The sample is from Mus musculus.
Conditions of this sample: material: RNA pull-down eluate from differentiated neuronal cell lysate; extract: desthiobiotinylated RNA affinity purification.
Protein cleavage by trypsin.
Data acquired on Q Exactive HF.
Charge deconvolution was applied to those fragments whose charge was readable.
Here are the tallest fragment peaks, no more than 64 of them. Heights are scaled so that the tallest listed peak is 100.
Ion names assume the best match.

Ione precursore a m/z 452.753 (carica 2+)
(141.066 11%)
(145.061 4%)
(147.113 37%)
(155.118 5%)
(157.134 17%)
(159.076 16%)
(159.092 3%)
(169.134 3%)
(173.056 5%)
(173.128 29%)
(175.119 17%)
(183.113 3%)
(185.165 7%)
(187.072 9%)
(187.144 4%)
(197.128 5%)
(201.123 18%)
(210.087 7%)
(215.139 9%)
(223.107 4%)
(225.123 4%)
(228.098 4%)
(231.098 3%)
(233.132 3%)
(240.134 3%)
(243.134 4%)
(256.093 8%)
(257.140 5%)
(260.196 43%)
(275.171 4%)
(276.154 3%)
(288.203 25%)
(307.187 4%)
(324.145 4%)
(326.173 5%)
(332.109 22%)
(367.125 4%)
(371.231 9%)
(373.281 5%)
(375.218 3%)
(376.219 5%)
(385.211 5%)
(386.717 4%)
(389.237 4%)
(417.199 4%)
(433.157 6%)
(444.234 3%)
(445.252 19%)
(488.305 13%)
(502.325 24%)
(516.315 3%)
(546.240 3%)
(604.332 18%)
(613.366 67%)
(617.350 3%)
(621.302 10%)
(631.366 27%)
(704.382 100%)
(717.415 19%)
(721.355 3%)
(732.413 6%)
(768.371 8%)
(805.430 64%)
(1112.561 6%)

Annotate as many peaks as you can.
147.113: y1
173.128: a2
183.113: b2-H2O
201.123: b2
260.196: y2
332.109: int. SED
373.281: y3
417.199: b4
433.157: int. TSED
488.305: y4
617.350: y5
704.382: y6
805.430: y7

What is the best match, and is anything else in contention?
VTSEDILK (prob. 99%)

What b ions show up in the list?
b2 and b4.

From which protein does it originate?
DNA-directed RNA polymerase I subunit RPA49 (Polr1e, Q8K202), residues 301 to 308.

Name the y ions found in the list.
y1, y2, y3, y4, y5, y6 and y7.

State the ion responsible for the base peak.
m/z 704.382 is labelled y6, which refers to the last 6 residues (SEDILK), charge 1+.